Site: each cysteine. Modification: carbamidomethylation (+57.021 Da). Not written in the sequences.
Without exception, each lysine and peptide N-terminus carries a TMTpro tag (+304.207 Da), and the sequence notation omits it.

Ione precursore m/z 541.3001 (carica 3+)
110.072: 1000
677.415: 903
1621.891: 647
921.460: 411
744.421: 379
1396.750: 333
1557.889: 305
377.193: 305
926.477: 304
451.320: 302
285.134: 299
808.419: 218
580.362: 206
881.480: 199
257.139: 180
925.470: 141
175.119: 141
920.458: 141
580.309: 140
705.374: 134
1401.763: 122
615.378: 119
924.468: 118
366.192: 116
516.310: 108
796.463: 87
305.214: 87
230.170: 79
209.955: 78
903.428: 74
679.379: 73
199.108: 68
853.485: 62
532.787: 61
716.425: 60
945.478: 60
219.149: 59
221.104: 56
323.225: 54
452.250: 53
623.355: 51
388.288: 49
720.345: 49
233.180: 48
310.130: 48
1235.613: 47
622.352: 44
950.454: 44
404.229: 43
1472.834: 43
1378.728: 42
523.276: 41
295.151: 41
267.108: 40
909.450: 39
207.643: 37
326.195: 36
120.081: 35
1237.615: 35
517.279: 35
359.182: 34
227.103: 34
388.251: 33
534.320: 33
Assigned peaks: 451.320 y(1)+ +K; 580.362 y(2)+ +E; 677.415 y(3)+ +P; 452.250 b(1)+ +M[Oxidation]; 580.309 b(2)+ +Q; 679.379 b(3)+ +V; 808.419 b(4)+ +E; 945.478 b(5)+ +H; 796.463 y(4)-H2O+; 516.310 b(2)-CH4SO+; 615.378 b(3)-CH4SO+; 744.421 b(4)-CH4SO+; 881.480 b(5)-CH4SO+; 1621.891 prec+; 110.072 Imm-H; 305.214 cleaved tag
Leading candidate: M[Oxidation]QVEHPEK
Certainty: almost certain
PTMs: oxidation on M1; Elemental formula: C58[13C]14H118N14[15N]4O21S; Error: -0.4 ppm; Explained intensity: 49%; Cleavages seen: 7 of 7

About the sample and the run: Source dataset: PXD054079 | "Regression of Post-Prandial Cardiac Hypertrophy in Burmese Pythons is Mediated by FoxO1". Organism: Python bivittatus. Sample details: material: heart ventricle tissue; mixed: pooled feeding timepoints (TMT multiplex). Proteolytic enzyme: trypsin. Mass spectrometer used: Q Exactive HF-X. Fragments with a clear isotope pattern were recalculated as singly charged ions.